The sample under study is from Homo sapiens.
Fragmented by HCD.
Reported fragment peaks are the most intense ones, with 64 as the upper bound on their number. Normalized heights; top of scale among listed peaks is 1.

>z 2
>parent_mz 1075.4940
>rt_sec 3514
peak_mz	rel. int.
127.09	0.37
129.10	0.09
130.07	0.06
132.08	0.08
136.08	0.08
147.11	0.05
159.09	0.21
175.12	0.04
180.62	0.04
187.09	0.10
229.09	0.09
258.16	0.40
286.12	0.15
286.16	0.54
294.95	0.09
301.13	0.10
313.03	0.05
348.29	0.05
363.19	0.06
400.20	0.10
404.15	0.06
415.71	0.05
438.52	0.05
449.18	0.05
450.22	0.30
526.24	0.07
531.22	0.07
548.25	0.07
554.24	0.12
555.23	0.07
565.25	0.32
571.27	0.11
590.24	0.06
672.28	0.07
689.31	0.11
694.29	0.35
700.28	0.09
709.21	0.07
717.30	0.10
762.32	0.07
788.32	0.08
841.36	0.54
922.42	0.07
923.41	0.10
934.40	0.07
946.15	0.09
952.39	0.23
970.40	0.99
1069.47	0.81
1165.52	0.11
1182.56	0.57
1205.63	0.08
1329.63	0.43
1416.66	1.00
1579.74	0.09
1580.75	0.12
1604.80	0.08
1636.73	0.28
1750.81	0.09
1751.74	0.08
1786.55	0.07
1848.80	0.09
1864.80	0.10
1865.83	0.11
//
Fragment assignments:
- 147.11: y1
- 363.19: y3
- 450.22: y4
- 565.25: y5
- 694.29: y6
- 841.36: y7
- 970.40: y8
- 1069.47: y9
- 1182.56: y10
- 1329.63: y11
- 1416.66: y12
- 1579.74: y13
- 1636.73: y14
- 1750.81: y15
- 286.16: b2
- 400.20: b3
- 571.27: b5
- 129.10: y1-H2O
- 952.39: y8-H2O
- 526.24: y9-H2O²⁺
- 1165.52: y10-NH3
- 554.24: b5-NH3
- 717.30: b6-NH3
- 258.16: a2
- 229.09: int. NN
- 301.13: int. WN
- 449.18: int. NNGY
- 136.08: Imm-Y
- 159.09: Imm-W
- 1580.75: y13 isotope
Suggested sequence: VWNNGYSFLVEFEDSTDK
Match confidence: confident, 99%
Mods: none
Precursor error: +4.4 ppm
Intensity explained: 74%
Backbone bonds with an ion: 15 of 17
Source protein: Carbonic anhydrase 5B, mitochondrial (CA5B, Q9Y2D0)
Protein positions: 95-112
Measured neutral mass: 2148.973 Da
Order not shown by the fragments: V1-W2, T16-D17